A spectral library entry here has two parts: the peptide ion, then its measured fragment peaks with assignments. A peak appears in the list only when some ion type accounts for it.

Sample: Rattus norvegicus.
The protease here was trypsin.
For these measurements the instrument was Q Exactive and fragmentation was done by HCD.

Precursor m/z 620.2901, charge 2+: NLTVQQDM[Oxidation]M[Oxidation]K
1012.447, 23 = y8
994.432, 14 = y8-H2O
911.389, 16 = y7
847.393, 27 = y7-CH4SO
812.327, 18 = y6
748.334, 17 = y6-CH4SO
684.261, 17 = y5
556.311, 55 = b5
556.216, 14 = y4
329.179, 14 = b3
311.171, 43 = b3-H2O
228.134, 50 = b2
211.108, 42 = b2-NH3
200.139, 100 = a2
147.113, 81 = y1
Match probability: 0.99

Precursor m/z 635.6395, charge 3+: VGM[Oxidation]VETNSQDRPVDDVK
828.446, 8 = y7
801.386, 15 = y14++
751.862, 12 = y13++
687.328, 8 = y12++
672.355, 9 = y6
361.207, 12 = y3
304.131, 34 = b3
276.141, 5 = a3
246.181, 100 = y2
240.134, 10 = b3-CH4SO
228.170, 11 = y2-H2O
157.097, 18 = b2
147.112, 46 = y1
Match probability: 0.99

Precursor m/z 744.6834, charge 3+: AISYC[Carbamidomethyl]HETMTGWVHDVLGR
1371.686, 15 = y12
1251.505, 24 = b11
1093.451, 17 = b9
1038.542, 27 = y9
1024.448, 22 = y17++
899.411, 17 = y15++
819.392, 25 = y14++
795.447, 40 = y7
696.376, 100 = y6
559.321, 64 = y5
444.292, 36 = y4
348.692, 40 = y6++
345.222, 22 = y3
272.162, 17 = b3
254.150, 28 = b3-H2O
244.166, 22 = a3
232.142, 22 = y2
185.129, 38 = b2
175.119, 64 = y1
159.091, 75 = Imm-W
157.134, 72 = a2
Match probability: 0.99